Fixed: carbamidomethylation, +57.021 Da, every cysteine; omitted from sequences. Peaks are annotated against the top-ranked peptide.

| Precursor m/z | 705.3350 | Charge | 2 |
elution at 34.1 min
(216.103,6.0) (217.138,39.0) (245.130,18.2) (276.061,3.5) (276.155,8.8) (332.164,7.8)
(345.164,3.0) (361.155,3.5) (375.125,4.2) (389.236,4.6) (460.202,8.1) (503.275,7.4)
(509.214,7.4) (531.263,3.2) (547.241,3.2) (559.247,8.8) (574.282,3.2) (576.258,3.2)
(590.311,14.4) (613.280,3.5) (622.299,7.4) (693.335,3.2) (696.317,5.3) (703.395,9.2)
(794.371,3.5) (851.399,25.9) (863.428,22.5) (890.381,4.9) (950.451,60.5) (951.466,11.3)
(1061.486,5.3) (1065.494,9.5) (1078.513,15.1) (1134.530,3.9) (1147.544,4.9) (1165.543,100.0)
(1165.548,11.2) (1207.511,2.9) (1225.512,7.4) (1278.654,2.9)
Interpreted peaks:
a2	217.138
b2	245.130
y2	276.155
b3	332.164
internal SCL	361.155
y3	389.236
y4	503.275
b5	547.241
y10-H2O++	574.282
y5	590.311
parent-H2O++	696.317
y6	703.395
y7	863.428
b8-NH3	890.381
y8	950.451
y8 iso1	951.466
y9-NH3	1061.486
y9	1078.513
b10	1134.530
y10-H2O	1147.544
y10	1165.548
y11	1278.654
Best candidate: MISQSCLSNIEK
Estimated probability: 90%
Runners-up: none found
Modified residues: only the fixed ones
Molecular formula: C57H100N16O21S2
Calculated mass: 1408.6690 Da
Matched intensity: 56%
Bonds covered: 10 of 11
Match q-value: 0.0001
Precursor neutral mass: 1408.655 Da

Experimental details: Proteins were cut into peptides with trypsin.